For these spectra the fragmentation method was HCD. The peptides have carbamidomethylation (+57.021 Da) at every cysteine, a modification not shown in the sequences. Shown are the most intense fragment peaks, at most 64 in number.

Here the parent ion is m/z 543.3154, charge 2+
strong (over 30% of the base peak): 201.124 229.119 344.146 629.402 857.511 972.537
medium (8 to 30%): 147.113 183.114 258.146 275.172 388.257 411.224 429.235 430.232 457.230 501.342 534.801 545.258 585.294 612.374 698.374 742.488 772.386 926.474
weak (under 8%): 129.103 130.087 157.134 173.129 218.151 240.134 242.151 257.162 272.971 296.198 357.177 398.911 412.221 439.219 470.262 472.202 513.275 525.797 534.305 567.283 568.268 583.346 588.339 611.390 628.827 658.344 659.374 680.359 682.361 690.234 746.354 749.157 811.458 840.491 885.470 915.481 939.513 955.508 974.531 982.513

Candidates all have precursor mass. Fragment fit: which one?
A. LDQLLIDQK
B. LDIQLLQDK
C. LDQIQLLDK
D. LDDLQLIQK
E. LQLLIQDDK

Select D (LDDLQLIQK). Match counts for b and y ions: 10 for A, 7 for B, 7 for C, 15 for D and 4 for E.

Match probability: 0.99
Ions assigned: 129.103 -> y1-H2O; 130.087 -> y1-NH3; 147.113 -> y1; 201.124 -> a2; 229.119 -> b2; 242.151 -> internal-LQ; 257.162 -> y2-H2O; 258.146 -> y2-NH3; 275.172 -> y2; 344.146 -> b3; 357.177 -> internal-DLQ; 388.257 -> y3; 429.235 -> a4; 439.219 -> b4-H2O; 457.230 -> b4; 470.262 -> internal-DLQL; 472.202 -> internal-DDLQ; 501.342 -> y4; 534.305 -> p-H2O²⁺; 534.801 -> p-NH3²⁺; 567.283 -> b5-H2O; 568.268 -> b5-NH3; 585.294 -> b5; 612.374 -> y5-NH3; 629.402 -> y5; 680.359 -> b6-H2O; 698.374 -> b6; 742.488 -> y6; 811.458 -> b7; 840.491 -> y7-NH3; 857.511 -> y7; 939.513 -> b8; 955.508 -> y8-NH3; 972.537 -> y8